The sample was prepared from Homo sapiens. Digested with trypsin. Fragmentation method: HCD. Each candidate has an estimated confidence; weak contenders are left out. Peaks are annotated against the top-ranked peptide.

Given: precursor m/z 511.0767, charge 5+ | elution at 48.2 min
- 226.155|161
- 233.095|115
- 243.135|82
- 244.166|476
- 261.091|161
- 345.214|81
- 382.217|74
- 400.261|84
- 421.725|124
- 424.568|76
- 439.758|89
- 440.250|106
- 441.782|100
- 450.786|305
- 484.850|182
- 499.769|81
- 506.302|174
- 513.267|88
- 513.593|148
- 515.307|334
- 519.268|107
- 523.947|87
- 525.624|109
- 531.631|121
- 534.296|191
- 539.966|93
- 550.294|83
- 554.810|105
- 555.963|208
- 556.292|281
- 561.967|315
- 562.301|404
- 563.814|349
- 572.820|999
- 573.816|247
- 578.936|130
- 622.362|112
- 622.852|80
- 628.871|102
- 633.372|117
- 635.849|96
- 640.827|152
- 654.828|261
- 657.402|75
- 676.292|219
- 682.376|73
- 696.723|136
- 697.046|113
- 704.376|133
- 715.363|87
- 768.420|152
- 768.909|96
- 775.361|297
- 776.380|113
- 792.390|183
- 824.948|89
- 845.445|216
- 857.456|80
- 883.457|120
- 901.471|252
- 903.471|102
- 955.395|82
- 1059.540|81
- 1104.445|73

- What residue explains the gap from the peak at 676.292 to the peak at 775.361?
  Gap: 99.069 | Match: valine (V) | Residue mass: 99.068

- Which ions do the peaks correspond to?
  m/z 244.17: y2
m/z 345.21: y3
m/z 400.26: y7 2+
m/z 450.79: y8 2+
m/z 515.31: y9 2+
m/z 572.82: y10 2+
m/z 382.22: y10 3+
m/z 622.36: y11 2+
m/z 824.95: y14 2+
m/z 550.29: y14 3+
m/z 696.72: y18 3+
m/z 676.29: b6
m/z 775.36: b7
m/z 654.83: b11 2+
m/z 226.16: y2-H2O
m/z 441.78: y8-H2O 2+
m/z 506.30: y9-H2O 2+
m/z 563.81: y10-H2O 2+
m/z 499.77: b9-H2O 2+
m/z 243.14: int(IE)
m/z 440.25: int(KPDV)
m/z 534.30: int(KIEY)
m/z 682.38: int(PDVKIE)

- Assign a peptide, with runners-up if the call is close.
  DGYKPDVKIEYVDETGRKLTPK 0.99

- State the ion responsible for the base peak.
  What appears at m/z 572.820 is y10 2+, namely the last 10 residues (DETGRKLTPK), charge 2+.

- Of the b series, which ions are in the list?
  b6, b7 and b11.